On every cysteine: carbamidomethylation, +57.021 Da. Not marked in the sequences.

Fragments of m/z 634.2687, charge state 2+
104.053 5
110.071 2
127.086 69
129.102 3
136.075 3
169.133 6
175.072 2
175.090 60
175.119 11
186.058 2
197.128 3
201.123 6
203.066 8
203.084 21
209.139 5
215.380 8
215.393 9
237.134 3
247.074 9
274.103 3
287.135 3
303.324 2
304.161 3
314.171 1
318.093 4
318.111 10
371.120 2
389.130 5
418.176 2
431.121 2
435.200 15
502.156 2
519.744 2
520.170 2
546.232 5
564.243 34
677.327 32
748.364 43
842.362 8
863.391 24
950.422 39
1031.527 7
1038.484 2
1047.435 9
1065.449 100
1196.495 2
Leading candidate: AMDSDAIEMER (confident)
Elemental formula: C49H82N14O21S2 | Matched intensity: 76% | Bonds covered: 10 of 10 | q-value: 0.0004 | Residues the ladder does not order: none
Labelled peaks: imm M at 104.053, int(DS-CO) at 175.072, a2 at 175.090, y1 at 175.119, int(DS) at 203.066, b2 at 203.084, int(MD) at 247.074, int(SDA) at 274.103, y2-NH3 at 287.135, y2 at 304.161, int(AIE) at 314.171, int(DSD) at 318.093, b3 at 318.111, int(DSDA) at 389.130, y3-NH3 at 418.176, y3 at 435.200, b5-H2O at 502.156, b5 at 520.170, y4-H2O at 546.232, y4 at 564.243, y5 at 677.327, y6 at 748.364, y7 at 863.391, y8 at 950.422, y9-H2O at 1047.435, y9 at 1065.449, y10 at 1196.495

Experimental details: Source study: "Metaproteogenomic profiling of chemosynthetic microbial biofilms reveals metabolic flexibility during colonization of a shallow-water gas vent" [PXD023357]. The sample: organism: microbial mat metagenome (Epsilon- and Gammaproteobacteria); material: filamentous microbial biofilm; setting: shallow-water marine gas vent, about 3 m depth; extract: total protein, Laemmli buffer and urea, in-gel trypsin digest; method: label-free nanoLC-MS/MS, C18, Q Exactive HF, data-dependent acquisition. Proteins were cut into peptides with trypsin.